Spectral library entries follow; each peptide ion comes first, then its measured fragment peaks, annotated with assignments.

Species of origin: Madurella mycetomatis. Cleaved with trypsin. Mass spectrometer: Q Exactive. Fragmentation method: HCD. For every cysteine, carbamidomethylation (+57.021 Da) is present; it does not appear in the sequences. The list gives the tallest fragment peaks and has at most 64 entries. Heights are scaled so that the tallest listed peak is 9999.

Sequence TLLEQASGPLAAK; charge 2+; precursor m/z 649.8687
141.102=558
143.118=668
147.044=384
147.113=1496 y1
155.081=725 internal GP
158.092=482
159.092=1025
163.381=422
166.053=563
167.082=420
167.724=417
169.097=1076
173.129=566
175.119=1451
183.149=1175 internal PL-28
185.128=476 internal LA
187.144=9999 a2
195.089=465
197.128=778 b2-18
201.123=876 y2-17
211.145=742 internal PL
212.102=645
213.087=998
213.585=410
215.139=6230 b2
218.151=813 y2
226.793=534
227.175=533 internal LL
230.113=524
243.134=1365 internal LE
244.092=660
258.145=509
282.178=759 internal PLA
289.187=1542 y3
328.223=889 b3
345.199=734
408.227=762
415.254=574
426.233=795
429.606=549
455.695=629
458.308=695
479.264=648
499.324=1531 y5
534.270=1099
556.346=1409 y6
608.318=761
643.374=2727 y7
653.242=783
654.429=3703
714.414=2685 y8
824.461=881 y9-18
825.453=1077 y9-17
842.461=747
957.531=810
971.517=1428 y10
1084.596=1108 y11
Probability: 0.99

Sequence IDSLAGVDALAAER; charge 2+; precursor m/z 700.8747
147.113=607
155.081=660
157.134=1090 internal LA-28
159.091=925
173.092=2189 internal AE-28
173.129=2541
175.119=3476 y1
179.048=1876
183.112=1546
185.129=1047 internal LA
187.071=604 internal DA
197.128=915
201.087=3056 internal AE
201.123=3105 a2
203.066=595 internal DS
209.104=967
211.107=737 b2-18
215.139=1208
226.118=2269
228.135=762 internal AGV
229.118=5844 b2
235.107=1086
243.134=638
250.085=600
251.108=773
263.102=885
269.125=673
270.145=875
272.124=731 internal GVD
272.160=1077 internal SLA
298.140=6489 b3-18
300.155=1457 internal DAL
316.151=5458 b3
325.188=1854
330.128=1079
342.163=621
343.161=1282 internal AGVD
344.146=767
358.171=1030 y3-17
369.177=870
371.191=633 internal DALA
375.199=910 y3
383.229=929
387.186=1406 internal DSLA
420.224=1302
429.207=717 y4-17
446.236=1761 y4
519.297=669
559.319=1254 y5
595.288=621
630.359=7738 y6
744.401=2932
745.386=5976 y7
797.521=594
809.377=1160
844.456=1608 y8
901.474=9604 y9
938.420=1372
972.510=9999 y10
1085.582=1033
1157.688=716
1172.626=1631 y12
1287.670=897
1288.652=831
Probability: 0.99

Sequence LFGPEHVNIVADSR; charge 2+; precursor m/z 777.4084
155.081=544 internal GP
157.098=640
158.092=541 y1-17
175.119=1711 y1
192.101=630
197.128=430
199.108=391 internal PE-28
205.101=426
209.140=374 internal HV-28
214.053=390
214.120=550 internal VN
227.103=378 internal PE
233.164=1081 a2
237.134=443 internal HV
244.130=709
245.124=549 y2-17
249.096=432
261.161=476 b2
262.151=9999 y2
267.109=715 internal EH
318.180=508 b3
327.203=550 internal VNI
363.180=637
364.159=620 internal PEH
393.188=529
421.181=907 internal GPEH
431.192=478 y4-17
448.215=918 y4
463.224=390
505.775=1412 y9(2+)
520.249=759
547.283=1776 y5
587.908=391
593.273=682
618.302=385
618.818=572 y11(2+)
644.331=599
647.328=1006 y12(2+)
653.339=515 a6
660.365=878 y6
681.330=1152 b6
692.344=922
720.869=568 y13(2+)
747.378=467
757.379=422 y7-17
774.409=4572 y7
780.406=579 b7
781.397=460
821.380=728
860.428=481
873.481=4277 y8
884.457=577
894.447=607 b8
934.470=476
975.478=462
1010.542=1950 y9
1063.507=699
1064.528=447
1130.532=731
1131.522=634
1179.560=583
1236.652=633 y11
1293.647=939 y12
1306.599=520
Probability: 0.99